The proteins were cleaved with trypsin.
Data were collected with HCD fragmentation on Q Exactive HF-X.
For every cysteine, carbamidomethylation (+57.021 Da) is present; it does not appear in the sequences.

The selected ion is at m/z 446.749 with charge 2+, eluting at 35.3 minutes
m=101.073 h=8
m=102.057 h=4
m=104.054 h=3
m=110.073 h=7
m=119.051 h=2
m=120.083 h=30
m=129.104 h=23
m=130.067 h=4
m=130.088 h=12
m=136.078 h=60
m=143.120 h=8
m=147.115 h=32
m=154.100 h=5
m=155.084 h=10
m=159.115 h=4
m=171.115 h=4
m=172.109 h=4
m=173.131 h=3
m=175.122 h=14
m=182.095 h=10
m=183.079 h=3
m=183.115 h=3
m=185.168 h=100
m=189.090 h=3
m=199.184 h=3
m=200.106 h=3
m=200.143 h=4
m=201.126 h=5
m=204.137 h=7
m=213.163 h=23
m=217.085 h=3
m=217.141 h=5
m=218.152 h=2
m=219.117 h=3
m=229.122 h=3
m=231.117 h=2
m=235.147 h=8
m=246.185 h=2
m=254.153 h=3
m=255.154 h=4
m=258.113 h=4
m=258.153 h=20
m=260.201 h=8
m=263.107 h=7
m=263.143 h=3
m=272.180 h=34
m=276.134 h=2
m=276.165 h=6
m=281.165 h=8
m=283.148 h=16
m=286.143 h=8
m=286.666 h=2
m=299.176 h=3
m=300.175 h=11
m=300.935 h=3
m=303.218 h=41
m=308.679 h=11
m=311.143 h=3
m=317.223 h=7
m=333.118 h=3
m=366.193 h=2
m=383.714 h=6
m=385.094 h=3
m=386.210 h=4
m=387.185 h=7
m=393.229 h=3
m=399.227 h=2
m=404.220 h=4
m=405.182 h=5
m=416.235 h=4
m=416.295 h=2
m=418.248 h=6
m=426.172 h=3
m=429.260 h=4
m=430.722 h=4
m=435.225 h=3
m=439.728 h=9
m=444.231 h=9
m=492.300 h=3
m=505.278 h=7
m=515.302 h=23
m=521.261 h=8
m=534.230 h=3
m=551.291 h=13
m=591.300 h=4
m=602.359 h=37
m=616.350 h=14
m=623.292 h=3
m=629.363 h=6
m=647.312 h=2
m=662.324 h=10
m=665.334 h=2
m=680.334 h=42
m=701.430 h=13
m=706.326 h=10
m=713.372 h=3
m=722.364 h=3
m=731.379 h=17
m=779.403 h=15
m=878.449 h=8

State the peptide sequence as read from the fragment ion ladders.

With a charge of 2+, the precursor at m/z 446.749 amounts to 891.483 Da as a neutral molecule.

y ladder as read from the C-terminus, with water plus a proton (19.018) as the base:
y1 147.115: +128.097 = K
y3 404.220: +257.105 = a gap (could be A + W, or E + Q, in either order)
y4 551.291: +147.071 = F
y5 680.334: +129.043 = E
y6 779.403: +99.069 = V
Beyond the last y ion, up to the whole peptide (MH+): 113.09 = L/I

From these steps alone: LVEF<gap 257.105>K. Read L as L or I.

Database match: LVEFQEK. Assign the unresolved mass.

QE weighs 257.101, for the gap of 257.105.
Calculated mass 891.470 Da; observed 891.483 Da.

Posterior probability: 95%
Assignments: 101.073 is imm(Q), 102.057 is imm(E), 120.083 is imm(F), 129.104 is y1-H2O, 130.088 is y1-NH3, 147.115 is y1, 185.168 is a2, 213.163 is b2, 386.210 is y3-H2O, 404.220 is y3, 405.182 is int EFQ, 534.230 is int EFQE, 551.291 is y4, 662.324 is y5-H2O, 680.334 is y5, 779.403 is y6